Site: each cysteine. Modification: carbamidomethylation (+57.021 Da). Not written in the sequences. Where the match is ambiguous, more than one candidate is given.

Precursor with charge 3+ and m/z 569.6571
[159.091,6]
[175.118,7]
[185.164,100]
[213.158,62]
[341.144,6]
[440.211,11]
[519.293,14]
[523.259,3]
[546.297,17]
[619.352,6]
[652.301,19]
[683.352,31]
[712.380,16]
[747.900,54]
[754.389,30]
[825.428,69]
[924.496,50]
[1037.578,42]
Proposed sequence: VLAGETVLVAAHGNSLR [near certain, 99%]
Modifications: none | Elemental formula: C74H127N23O23 | Theoretical neutral mass: 1705.9475 Da | Precursor mass error: +1.1 ppm | Explained intensity: 92% | Bonds covered: 10 of 16 | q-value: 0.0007 | Neutral mass: 1705.949 Da
Peak labels: 185.164 [a2], 825.428 [y8], 213.158 [b2], 747.900 [y15++], 924.496 [y9], 1037.578 [y10], 683.352 [y6], 754.389 [y7], 546.297 [y5], 712.380 [y14++], 519.293 [y10++], 175.118 [y1], 619.352 [y12++]

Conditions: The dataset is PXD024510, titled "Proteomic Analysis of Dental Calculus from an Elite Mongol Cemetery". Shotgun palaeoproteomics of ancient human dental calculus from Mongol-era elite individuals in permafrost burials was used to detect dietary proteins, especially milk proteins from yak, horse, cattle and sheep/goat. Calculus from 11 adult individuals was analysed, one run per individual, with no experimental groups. The sample: organism: Homo sapiens; material: dental calculus (archaeological); extract: SP3 protein extraction, trypsin digest. Protease: trypsin.